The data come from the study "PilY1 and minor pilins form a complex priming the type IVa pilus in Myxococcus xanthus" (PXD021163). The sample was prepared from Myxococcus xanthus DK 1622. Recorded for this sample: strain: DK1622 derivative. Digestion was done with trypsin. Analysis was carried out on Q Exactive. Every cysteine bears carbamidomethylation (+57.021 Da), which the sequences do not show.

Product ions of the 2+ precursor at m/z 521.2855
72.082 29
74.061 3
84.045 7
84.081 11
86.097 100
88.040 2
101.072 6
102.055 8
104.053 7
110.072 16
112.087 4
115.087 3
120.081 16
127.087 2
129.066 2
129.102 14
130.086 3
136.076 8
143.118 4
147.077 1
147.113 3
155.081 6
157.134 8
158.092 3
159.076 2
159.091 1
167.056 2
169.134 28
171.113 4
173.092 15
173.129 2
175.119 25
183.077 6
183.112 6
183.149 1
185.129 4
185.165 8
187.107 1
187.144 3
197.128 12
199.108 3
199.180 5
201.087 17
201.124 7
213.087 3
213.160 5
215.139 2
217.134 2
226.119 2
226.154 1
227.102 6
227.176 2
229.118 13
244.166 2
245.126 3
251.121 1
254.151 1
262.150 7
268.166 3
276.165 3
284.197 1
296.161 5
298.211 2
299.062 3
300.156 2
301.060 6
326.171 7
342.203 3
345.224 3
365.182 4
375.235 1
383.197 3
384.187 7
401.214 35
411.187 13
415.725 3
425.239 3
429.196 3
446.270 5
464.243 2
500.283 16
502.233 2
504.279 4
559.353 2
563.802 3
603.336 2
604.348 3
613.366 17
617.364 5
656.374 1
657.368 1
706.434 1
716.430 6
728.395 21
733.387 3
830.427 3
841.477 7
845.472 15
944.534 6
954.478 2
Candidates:
- EALDLVPER, probability 90%
Monoisotopic mass: 1040.5502 Da | Precursor error: +6.0 ppm | Bond coverage: 6 of 8 | Protein: PilZ domain-containing protein (MXAN_0029, Q1DGB1) | Species: Myxococcus xanthus | Measured neutral mass: 1040.556 Da | Stretches of unproven order: E1-A2, P7-E8
Fragment ions: 175.12 = y1, 401.21 = y3, 500.28 = y4, 613.37 = y5, 728.40 = y6, 841.48 = y7, 201.09 = b2, 429.20 = b4, 158.09 = y1-NH3, 384.19 = y3-NH3, 183.08 = b2-H2O, 296.16 = b3-H2O, 411.19 = b4-H2O, 102.06 = a1, 173.09 = a2, 157.13 = internal-AL-CO, 169.13 = internal-VP-CO, 185.13 = internal-AL, 185.17 = internal-LV-CO, 197.13 = internal-VP, 199.11 = internal-PE-CO, 201.12 = internal-LD-CO, 213.16 = internal-LV, 227.10 = internal-PE, 229.12 = internal-LD, 300.16 = internal-ALD, 326.17 = internal-VPE, 342.20 = internal-LDL, 425.24 = internal-DLVP, 72.08 = imm(V), 84.05 = imm(E-H2O), 86.10 = imm(L/I), 88.04 = imm(D), 112.09 = imm(R-NH3)